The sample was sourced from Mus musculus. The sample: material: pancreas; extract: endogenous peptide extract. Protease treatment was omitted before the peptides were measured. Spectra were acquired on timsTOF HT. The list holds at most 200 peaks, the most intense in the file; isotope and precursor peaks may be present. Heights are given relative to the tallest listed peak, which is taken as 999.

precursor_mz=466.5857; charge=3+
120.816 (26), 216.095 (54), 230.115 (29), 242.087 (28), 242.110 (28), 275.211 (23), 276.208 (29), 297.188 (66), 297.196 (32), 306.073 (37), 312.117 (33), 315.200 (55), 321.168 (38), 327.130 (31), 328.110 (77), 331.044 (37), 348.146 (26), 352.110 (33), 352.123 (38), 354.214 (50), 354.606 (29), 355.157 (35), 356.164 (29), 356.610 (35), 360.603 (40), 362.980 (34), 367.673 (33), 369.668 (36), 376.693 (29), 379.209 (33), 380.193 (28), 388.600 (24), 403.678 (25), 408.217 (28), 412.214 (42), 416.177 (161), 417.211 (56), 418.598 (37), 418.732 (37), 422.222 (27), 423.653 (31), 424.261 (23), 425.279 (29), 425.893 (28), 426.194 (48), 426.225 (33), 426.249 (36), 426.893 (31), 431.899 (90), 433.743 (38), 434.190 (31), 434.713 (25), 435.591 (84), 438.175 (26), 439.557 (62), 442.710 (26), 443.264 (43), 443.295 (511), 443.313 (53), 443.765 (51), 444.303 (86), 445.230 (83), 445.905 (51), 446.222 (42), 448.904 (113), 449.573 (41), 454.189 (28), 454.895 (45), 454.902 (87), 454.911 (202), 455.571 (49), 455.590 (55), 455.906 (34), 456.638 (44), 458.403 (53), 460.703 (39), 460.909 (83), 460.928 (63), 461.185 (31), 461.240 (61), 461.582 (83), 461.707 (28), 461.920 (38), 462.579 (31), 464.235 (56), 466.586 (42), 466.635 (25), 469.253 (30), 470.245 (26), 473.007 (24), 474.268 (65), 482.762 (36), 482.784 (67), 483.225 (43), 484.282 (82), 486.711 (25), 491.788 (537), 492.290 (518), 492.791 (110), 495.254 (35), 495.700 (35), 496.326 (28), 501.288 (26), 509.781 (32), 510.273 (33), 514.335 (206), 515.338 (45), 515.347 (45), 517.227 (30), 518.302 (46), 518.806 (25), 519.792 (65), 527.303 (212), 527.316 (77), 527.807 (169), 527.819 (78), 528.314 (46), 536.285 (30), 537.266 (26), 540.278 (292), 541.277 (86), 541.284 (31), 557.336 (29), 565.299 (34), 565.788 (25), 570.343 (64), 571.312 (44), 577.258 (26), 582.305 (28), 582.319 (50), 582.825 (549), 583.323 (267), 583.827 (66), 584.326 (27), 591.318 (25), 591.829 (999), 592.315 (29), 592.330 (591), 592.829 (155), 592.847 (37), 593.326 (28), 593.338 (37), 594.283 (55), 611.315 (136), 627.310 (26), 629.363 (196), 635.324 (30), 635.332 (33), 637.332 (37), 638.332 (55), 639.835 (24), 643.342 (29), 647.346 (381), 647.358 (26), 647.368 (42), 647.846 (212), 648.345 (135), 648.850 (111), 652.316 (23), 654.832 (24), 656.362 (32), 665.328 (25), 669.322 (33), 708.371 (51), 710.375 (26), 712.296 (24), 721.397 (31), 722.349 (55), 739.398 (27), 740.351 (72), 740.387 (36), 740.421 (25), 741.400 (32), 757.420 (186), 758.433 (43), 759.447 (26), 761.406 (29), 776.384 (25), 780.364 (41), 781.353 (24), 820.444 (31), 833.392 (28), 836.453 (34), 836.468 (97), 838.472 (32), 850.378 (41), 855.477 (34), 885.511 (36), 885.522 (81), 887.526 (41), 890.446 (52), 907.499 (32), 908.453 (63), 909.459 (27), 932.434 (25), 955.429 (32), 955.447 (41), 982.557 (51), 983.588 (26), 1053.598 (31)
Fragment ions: y2 (275.211) | y4 (443.295) | y5 (514.335) | y6 (629.363) | y7 (757.420) | y7++ (379.209) | y8 (885.511) | y8++ (443.264) | y9 (982.557) | y9++ (491.788) | y10 (1053.598) | y10++ (527.303) | y11++ (591.829) | b2 (216.095) | b4 (416.177) | b6++ (321.168) | b8++ (442.710) | b9 (955.447) | y7-H2O (739.398) | y7-NH3 (740.387) | y9-H2O++ (482.784) | y10-H2O++ (518.302) | y11-H2O++ (582.825) | y12-NH3++ (647.346) | b3-H2O (327.130) | b3-NH3 (328.110) | b8-NH3++ (434.190) | p-NH3+++ (460.909) | p+++ (466.586) | internal-PKQ (354.214) | internal-PKQDA (540.278) | internal-PKQDAP (637.332) | p-NH3+++ isotope (461.240) | y9++ isotope (492.290) | y9++ 2nd isotope (492.791) | y5 isotope (515.338) | y10-H2O++ isotope (518.806) | y10++ isotope (527.807) | y10++ 2nd isotope (528.314) | internal-PKQDA isotope (541.277) | internal-PKQDA isotope (541.284) | y11-H2O++ isotope (583.323) | y11-H2O++ 2nd isotope (583.827) | y11-H2O++ 3rd isotope (584.326) | y11++ isotope (592.330) | y11++ 2nd isotope (592.829) | y11++ 3rd isotope (593.326) | y12-NH3++ isotope (647.846) | y12-NH3++ 2nd isotope (648.345) | y12-NH3++ 3rd isotope (648.850)
Top hit: SQEAPKQDAPAKK
Probability: 0.99
Other candidates: none
Theoretical neutral mass: 1396.7310 Da
Mass error: +3.0 ppm
Matched intensity: 55%
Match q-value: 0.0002
From protein: Ribosome-binding protein 1 (Rrbp1, Q99PL5)
Residues: 818-830
Organism: Mus musculus
Order not fixed by the main ion series: S1-Q2, P10-A11